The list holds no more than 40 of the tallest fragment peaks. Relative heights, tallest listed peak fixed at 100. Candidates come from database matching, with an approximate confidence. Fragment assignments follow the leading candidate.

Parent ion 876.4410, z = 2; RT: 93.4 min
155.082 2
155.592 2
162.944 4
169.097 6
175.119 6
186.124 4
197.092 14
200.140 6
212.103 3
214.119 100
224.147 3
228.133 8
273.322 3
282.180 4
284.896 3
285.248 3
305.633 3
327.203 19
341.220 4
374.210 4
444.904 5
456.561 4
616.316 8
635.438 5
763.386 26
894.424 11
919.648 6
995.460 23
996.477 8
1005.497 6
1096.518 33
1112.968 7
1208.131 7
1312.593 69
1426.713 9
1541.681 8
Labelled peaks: 175.119 = y1 +R | 374.210 = y3 +QA | 616.316 = y5 +NQ | 763.386 = y6 +F | 894.424 = y7 +M | 1096.518 = y9 +TT | 1312.593 = y11 +SE | 214.119 = b2 +VN | 327.203 = b3 +I | 197.092 = b2-17 | 186.124 = a2 | 200.140 = int NI-28 | 228.133 = int NI | 341.220 = int NIL
Peptide call: VNILSETTMFNQQAR
Estimated confidence: almost certain, 99%
Elemental formula: C74H122N22O25S; Calculated monoisotopic mass: 1750.8672 Da; Mass error: +0.1 ppm; Explained intensity: 72%; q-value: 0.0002; Observed mass: 1750.867 Da; Stretches of unproven order: V1-N2, S5-E6, N11-Q12, Q13-A14

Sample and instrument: Conditions of this sample: organism: Carassius carassius. Protein cleavage by trypsin. Acquired on Q Exactive.